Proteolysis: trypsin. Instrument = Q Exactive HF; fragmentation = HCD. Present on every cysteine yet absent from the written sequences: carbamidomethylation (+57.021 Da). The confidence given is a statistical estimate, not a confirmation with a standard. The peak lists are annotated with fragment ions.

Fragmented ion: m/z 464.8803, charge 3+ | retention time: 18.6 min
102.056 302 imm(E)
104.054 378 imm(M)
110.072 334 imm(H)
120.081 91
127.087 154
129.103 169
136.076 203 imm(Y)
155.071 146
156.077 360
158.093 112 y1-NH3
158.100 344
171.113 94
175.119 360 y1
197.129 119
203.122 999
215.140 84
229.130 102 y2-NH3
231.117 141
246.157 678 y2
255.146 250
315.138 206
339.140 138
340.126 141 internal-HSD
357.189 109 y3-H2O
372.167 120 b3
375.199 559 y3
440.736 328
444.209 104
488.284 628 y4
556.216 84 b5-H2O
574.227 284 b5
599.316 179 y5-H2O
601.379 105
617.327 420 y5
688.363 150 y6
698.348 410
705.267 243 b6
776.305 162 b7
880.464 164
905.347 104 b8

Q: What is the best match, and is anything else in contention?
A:
  YAHSDMAELEAR, 0.99

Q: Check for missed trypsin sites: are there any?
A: None present.

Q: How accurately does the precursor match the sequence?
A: By calculation the m/z is 464.8786, which means an error of +3.7 ppm.